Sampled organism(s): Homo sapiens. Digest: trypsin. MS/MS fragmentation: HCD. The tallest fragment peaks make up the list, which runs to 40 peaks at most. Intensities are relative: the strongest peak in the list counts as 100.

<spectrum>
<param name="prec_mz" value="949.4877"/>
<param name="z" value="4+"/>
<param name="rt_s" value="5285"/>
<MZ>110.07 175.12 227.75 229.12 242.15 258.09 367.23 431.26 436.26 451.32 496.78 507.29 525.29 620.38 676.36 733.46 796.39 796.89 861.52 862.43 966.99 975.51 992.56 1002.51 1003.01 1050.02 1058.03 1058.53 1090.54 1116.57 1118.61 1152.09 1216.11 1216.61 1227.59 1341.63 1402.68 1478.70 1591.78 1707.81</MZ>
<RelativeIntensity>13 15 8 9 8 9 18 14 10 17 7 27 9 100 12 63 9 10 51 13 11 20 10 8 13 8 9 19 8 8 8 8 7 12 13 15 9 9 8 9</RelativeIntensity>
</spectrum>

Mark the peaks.
175.12 -> y1 +R | 676.36 -> y5 | 862.43 -> y7 +GE | 975.51 -> y8 +L | 1090.54 -> y9 +D | 1227.59 -> y10 +H | 1341.63 -> y11 +N | 1478.70 -> y12 +H | 1591.78 -> y13 +L | 796.39 -> y13++ | 966.99 -> y16++ +LID | 1002.51 -> y17++ +A | 1216.11 -> y21++ | 436.26 -> b1 +[+304.2071]-M | 507.29 -> b2 +A | 620.38 -> b3 +L | 733.46 -> b4 +I | 861.52 -> b5 +Q | 992.56 -> b6 +M | 1058.03 -> y18-NH3++ | 1118.61 -> b8-H2O | 229.12 -> int. VE | 242.15 -> int. IQ | 110.07 -> immonium H | 796.89 -> y13++ iso1 | 1003.01 -> y17++ iso1 | 1058.53 -> y18-NH3++ iso1 | 1216.61 -> y21++ iso1

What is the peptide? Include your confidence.
1) [+304.2071]-MALIQMGSVEEAVQALIDLHNHDLGENHHLR: 99%

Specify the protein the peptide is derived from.
Polypyrimidine tract-binding protein 1 (PTBP1, P26599), residues 519 to 549.